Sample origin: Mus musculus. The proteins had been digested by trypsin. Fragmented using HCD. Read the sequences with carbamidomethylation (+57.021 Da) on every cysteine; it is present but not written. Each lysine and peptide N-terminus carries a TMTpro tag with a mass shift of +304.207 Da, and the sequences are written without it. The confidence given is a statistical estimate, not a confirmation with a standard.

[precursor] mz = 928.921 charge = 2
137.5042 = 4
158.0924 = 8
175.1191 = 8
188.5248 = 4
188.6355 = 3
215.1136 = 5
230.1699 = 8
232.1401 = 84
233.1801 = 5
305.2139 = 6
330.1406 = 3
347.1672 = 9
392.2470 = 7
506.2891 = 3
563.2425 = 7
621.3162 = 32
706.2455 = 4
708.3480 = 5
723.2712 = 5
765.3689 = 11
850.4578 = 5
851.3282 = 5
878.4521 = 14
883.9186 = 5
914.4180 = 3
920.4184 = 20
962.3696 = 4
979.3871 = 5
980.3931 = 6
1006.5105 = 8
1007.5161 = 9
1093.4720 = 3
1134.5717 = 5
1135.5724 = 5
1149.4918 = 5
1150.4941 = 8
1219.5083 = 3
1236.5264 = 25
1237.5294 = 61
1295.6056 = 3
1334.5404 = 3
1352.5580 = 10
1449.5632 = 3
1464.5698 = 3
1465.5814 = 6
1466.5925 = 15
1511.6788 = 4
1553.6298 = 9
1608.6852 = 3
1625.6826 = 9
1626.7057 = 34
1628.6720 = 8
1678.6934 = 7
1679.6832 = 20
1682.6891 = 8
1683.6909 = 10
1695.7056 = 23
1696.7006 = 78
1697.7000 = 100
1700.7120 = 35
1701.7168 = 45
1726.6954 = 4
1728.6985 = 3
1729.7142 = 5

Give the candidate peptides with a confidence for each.
1. SNDSGIQQCSEDGR	very high, 99%

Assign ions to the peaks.
y1-NH3 158.0924
y1 175.1191
y2-NH3 215.1136
y2 232.1401
cleaved tag 305.2139
y3-NH3 330.1406
y3 347.1672
b1 392.2470
b2 506.2891
y5 563.2425
b3 621.3162
y6-NH3 706.2455
b4 708.3480
y6 723.2712
b5 765.3689
a6 850.4578
y7 851.3282
b6 878.4521
y8-NH3 962.3696
y8 979.3871
y8 isotope 980.3931
b7 1006.5105
b7 isotope 1007.5161
b8 1134.5717
b8 isotope 1135.5724
y10 1149.4918
y11-NH3 1219.5083
y11 1236.5264
b12-NH3 1608.6852

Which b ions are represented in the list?
b1, b2, b3, b4, b5, b6, b7 and b8.

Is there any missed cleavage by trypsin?
Missed cleavages: none.